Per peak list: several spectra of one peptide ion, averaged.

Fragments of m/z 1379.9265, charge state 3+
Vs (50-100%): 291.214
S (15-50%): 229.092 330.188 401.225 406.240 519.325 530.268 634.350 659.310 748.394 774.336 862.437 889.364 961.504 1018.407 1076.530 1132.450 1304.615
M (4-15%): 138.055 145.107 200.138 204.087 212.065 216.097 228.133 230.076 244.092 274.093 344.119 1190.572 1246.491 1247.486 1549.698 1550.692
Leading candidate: (+144.10)-GAGAEEDDENNSNLDNTNNENNINMNNDVNNDLDK(+144.10) (high)
Calculated monoisotopic mass: 4136.7577 Da | Matched intensity: 95% | Bond coverage: 20 of 34
Peak annotations: {"whole tag": 145.11, "int(NL-CO)": 200.14, "int(NT)": 216.10, "int(NL)": 228.13, "int(NN)": 229.09, "int(DN)": 230.08, "int(EN)": 244.09, "y1+": 291.21, "b3+": 330.19, "int(NND)": 344.12, "b4+": 401.23, "y2+": 406.24, "y3+": 519.33, "b5+": 530.27, "y4+": 634.35, "b6+": 659.31, "y5+": 748.39, "b7+": 774.34, "y6+": 862.44, "b8+": 889.36, "y7+": 961.50, "b9+": 1018.41, "y8+": 1076.53, "b10+": 1132.45, "y9+": 1190.57, "b11+": 1246.49, "b11+ M+1": 1247.49, "y10+": 1304.62, "y12+": 1549.70, "y12+ M+1": 1550.69}

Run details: The sample is from Plasmodium falciparum. Fragmentation: HCD.